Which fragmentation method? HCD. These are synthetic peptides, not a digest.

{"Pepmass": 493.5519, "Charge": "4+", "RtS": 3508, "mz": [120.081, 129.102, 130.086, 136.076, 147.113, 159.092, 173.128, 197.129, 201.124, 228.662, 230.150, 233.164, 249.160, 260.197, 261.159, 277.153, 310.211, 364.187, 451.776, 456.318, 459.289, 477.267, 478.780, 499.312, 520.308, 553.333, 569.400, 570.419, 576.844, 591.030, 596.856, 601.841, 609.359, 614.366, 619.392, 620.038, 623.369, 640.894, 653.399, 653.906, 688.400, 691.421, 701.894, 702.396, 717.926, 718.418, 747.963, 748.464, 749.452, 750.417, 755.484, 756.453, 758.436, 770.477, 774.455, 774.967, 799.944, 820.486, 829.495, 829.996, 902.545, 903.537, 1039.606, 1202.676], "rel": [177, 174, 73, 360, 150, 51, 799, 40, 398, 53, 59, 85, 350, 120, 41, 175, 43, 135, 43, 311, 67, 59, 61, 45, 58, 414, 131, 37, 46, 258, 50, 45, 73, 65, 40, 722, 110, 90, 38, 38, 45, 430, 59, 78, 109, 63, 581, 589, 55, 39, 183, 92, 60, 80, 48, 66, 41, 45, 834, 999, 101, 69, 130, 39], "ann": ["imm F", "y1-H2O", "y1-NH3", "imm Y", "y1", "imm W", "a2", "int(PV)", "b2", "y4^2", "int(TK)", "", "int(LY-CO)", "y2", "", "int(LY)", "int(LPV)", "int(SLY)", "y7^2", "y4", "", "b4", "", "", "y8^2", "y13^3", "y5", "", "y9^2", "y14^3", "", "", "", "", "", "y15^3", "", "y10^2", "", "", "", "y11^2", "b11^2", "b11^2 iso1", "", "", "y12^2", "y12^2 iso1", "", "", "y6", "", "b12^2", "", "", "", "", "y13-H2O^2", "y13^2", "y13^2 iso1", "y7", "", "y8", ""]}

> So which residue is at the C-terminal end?
Lysine (K)

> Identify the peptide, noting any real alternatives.
LSLYLTKIHFWLPVLK, 99%